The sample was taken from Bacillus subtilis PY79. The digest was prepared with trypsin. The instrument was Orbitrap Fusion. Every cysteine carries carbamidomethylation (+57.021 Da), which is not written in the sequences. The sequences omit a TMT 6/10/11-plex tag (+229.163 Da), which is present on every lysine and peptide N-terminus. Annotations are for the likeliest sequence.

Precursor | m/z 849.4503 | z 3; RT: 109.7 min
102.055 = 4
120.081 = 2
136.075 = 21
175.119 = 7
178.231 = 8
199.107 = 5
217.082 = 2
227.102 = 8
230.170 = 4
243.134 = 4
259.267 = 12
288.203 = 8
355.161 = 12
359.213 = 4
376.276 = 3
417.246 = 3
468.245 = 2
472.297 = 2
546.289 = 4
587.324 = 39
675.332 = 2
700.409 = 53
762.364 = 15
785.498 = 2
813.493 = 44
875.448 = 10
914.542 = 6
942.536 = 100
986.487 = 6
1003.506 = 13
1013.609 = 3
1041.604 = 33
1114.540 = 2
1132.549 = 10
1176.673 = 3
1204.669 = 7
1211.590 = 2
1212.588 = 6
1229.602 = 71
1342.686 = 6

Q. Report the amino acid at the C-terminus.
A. Arginine, symbol R.

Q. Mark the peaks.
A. 175.119 y1+ | 288.203 y2+ | 417.246 y3+ | 546.289 y4+ | 675.332 y5+ | 762.364 y6+ | 875.448 y7+ | 1003.506 y8+ | 1132.549 y9+ | 1229.602 y10+ | 1342.686 y11+ | 359.213 b1+ | 472.297 b2+ | 587.324 b3+ | 700.409 b4+ | 813.493 b5+ | 942.536 b6+ | 1041.604 b7+ | 1204.669 b8+ | 986.487 y8-NH3+ | 1114.540 y9-H2O+ | 1211.590 y10-H2O+ | 785.498 a5+ | 914.542 a6+ | 1013.609 a7+ | 1176.673 a8+ | 199.107 int. PE-CO | 217.082 int. SE | 227.102 int. PE | 243.134 int. LE | 355.161 int. PEQ | 468.245 int. LPEQ | 102.055 imm(E) | 136.075 imm(Y) | 230.170 intact tag

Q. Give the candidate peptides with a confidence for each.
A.
1. ELDILEVYLPEQLSEEELR (0.99)